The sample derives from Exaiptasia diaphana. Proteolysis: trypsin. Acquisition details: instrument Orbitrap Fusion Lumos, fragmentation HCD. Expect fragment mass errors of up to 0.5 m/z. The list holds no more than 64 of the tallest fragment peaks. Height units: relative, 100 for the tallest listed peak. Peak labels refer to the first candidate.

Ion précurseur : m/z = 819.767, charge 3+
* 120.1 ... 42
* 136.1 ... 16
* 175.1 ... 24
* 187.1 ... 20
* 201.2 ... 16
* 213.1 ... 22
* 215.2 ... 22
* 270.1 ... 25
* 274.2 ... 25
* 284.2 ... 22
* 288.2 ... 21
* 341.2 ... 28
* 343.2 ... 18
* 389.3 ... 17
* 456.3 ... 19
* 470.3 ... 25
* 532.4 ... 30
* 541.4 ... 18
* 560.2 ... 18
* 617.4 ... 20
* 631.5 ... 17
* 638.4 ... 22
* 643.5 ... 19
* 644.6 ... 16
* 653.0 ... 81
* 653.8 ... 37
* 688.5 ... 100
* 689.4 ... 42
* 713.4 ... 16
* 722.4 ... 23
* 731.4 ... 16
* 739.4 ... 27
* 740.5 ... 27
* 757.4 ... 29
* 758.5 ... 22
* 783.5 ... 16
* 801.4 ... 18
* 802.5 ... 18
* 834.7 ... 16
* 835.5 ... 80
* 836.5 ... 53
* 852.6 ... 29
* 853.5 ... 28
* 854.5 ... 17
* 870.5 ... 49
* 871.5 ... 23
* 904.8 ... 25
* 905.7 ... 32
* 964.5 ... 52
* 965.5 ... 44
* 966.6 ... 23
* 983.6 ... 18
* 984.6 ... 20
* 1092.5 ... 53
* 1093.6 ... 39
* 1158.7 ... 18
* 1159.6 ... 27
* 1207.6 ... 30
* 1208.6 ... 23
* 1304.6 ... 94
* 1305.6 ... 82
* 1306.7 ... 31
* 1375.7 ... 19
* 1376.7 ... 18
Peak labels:
  688.5 y_6+ or y_13++
  1304.6 y_12+
  1305.6 y_12+ iso1
  653.0 y_12++
  835.5 y_7+
  836.5 y_7+ iso1
  1092.5 y_10+
  964.5 y_8+
  870.5 b_8+
  120.1 immonium F
  1093.6 y_10+ iso1
  532.4 y_4+
  1207.6 y_11+
  852.6 b_8-H2O+
  757.4 b_7+
  739.4 b_7-H2O+
  274.2 y_2+
  175.1 y_1+
  871.5 b_8+ iso1
  1208.6 y_11+ iso1
  215.2 b_2+
  284.2 b_3-H2O+
  187.1 a_2+
  1375.7 y_13+
  643.5 b_6+
  983.6 b_9+
  1376.7 y_13+ iso1
  631.5 y_5+
Ranked matches:
* ITSILDNLIVAPDGAEFGVEEVR, confident, 99%
Theoretical neutral mass: 2456.2799 Da
Explained intensity: 58%
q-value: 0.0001
Neutral mass: 2456.279 Da